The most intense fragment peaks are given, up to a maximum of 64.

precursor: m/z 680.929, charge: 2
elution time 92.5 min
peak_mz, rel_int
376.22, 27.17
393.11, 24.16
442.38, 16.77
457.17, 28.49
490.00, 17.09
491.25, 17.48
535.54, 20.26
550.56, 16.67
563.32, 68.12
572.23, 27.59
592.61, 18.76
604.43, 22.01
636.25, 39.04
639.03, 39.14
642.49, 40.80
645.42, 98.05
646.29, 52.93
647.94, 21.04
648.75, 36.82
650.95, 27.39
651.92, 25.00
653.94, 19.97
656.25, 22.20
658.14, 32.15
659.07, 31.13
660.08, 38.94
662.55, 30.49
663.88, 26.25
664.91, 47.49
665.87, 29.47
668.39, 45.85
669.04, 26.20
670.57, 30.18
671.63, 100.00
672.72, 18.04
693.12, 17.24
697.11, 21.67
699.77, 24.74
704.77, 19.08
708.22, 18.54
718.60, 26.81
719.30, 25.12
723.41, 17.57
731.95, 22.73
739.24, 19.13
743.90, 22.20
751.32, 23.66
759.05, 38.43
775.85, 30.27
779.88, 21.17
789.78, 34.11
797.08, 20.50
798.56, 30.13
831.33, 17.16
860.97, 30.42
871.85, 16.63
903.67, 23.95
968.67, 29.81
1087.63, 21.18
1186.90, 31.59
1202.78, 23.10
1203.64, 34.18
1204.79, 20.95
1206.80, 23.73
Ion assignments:
393.11 b1
535.54 a2 or b8-H2O 2+
563.32 b2
572.23 y6
671.63 precursor-H2O 2+
789.78 b4
798.56 y8
903.67 b6
968.67 y9
1087.63 b8
1186.90 b9
Candidates:
1) [+229.1629]-YK[+42.0106]LLGGLAVR, very high
Modified residues: a TMT 6/10/11-plex tag on the N-terminus and acetylation on K2
Intensity explained: 22%
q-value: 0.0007
Protein match: Small ribosomal subunit protein uS3 (RPS3, P23396)
Residues: 107-116
Protein's organism: Homo sapiens
Stretches of unproven order: L7-A8

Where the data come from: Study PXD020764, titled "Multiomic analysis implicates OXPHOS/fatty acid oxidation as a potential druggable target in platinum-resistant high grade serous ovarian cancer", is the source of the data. The sample was sourced from Homo sapiens. Sample conditions: material: cells; health: high grade serous ovarian cancer; extract: acetyl-lysine peptide enrichment (acetylome); multiplexed conditions: cell line pairs (platinum-sensitive and resistant), carboplatin 8 h, 24 h or vehicle, plus bridge channel. enzyme=trypsin. Fragment spectra were generated by CID and measured on Orbitrap Fusion. Fragment m/z values are accurate only to about 0.5.